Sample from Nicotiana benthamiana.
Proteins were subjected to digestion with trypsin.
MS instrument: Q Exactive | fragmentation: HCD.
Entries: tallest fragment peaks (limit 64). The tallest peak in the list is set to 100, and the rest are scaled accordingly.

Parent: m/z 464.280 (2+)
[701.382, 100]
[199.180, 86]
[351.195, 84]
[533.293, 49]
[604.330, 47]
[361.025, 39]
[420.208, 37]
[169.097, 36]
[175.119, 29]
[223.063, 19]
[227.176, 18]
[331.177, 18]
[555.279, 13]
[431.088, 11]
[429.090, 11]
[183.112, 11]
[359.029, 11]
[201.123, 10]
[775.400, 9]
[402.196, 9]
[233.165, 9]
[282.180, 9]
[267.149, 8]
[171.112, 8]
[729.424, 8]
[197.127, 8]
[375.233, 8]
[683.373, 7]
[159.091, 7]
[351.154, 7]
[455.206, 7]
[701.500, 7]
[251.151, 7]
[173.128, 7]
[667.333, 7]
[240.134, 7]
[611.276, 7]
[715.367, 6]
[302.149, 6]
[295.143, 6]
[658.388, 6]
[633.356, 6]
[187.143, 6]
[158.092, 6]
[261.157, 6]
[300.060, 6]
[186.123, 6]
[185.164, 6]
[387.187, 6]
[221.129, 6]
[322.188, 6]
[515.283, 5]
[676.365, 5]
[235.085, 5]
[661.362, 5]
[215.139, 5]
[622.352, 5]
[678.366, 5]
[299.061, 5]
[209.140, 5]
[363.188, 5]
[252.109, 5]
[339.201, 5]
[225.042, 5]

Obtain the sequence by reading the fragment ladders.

The precursor ion at m/z 464.280 carries charge 2+, so its neutral mass is 926.545 Da.

With water plus a proton (19.018) as the starting point, the y ladder from the C-terminus reads:
y(n) 363.188: +344.170 = a gap, not read here
y(n) 420.208: +57.020 = G
y(n) 533.293: +113.085 = L/I
y(n) 604.330: +71.037 = A
y(n) 701.382: +97.052 = P
Last y -> MH+ (whole peptide): 226.17 = tentatively L/I + L/I

Partial sequence: [226.17]PALG[344.170]. Mass does not tell L from I, so L stands for either.

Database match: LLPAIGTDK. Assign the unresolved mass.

LL accounts for the 226.17 gap (calc. 226.168).
TDK accounts for the 344.170 gap (calc. 344.170).
Calculated mass 926.544 Da; observed 926.545 Da.

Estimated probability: 0.99
What each peak is: y7 = 701.382 | a2 = 199.180 | y7^2 = 351.195 | y5 = 533.293 | y6 = 604.330 | y4 = 420.208 | internal PA = 169.097 | b2 = 227.176 | internal PAIGTD = 555.279 | y4-H2O = 402.196 | internal LPA = 282.180 | y5^2 = 267.149 | internal IG = 171.112 | y7-H2O = 683.373 | internal IGTD = 387.187 | y5-H2O = 515.283 | y3 = 363.188 | internal PAIG = 339.201